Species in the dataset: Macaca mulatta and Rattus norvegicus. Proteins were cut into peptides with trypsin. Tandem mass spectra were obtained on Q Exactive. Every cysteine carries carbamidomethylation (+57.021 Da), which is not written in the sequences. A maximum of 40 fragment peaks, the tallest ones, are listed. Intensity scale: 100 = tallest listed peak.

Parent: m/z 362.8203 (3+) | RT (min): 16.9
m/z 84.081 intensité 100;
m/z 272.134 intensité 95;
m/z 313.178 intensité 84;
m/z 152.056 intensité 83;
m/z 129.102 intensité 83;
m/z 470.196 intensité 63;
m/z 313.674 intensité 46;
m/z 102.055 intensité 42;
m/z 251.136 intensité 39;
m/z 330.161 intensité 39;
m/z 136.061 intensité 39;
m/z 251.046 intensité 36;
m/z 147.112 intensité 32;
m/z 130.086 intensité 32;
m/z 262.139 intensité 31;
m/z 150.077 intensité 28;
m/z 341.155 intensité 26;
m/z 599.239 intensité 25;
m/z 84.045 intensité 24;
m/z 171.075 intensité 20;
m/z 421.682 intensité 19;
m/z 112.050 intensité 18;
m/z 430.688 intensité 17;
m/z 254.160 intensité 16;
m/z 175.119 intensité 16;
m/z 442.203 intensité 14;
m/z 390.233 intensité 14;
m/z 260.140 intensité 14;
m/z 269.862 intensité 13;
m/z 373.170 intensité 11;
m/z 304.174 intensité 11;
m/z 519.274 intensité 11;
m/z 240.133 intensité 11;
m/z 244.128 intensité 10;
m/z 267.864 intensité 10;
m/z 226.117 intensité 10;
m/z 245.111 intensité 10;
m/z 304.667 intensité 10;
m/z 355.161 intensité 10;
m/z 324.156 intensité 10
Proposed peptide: RDS(+79.97)EEKDK (99%)
Formula: C39H68N13O21P; Intensity explained: 60%; Bond coverage: 5 of 7
Ions assigned: 84.05 immonium E-H2O | 84.08 immonium K-NH3 | 102.06 immonium E | 129.10 y1-H2O | 130.09 y1-NH3 | 147.11 y1 | 244.13 y2-H2O | 245.11 y2-NH3 | 251.14 y4-H2O²⁺ | 260.14 y4²⁺ | 262.14 y2 | 272.13 b2 | 330.16 precursor-H3PO4³⁺ | 341.16 b3-H3PO4 | 355.16 internal EKD-H2O | 373.17 internal EKD | 390.23 y3 | 421.68 b7-H3PO4²⁺ | 470.20 b4-H3PO4 | 519.27 y4 | 599.24 b5-H3PO4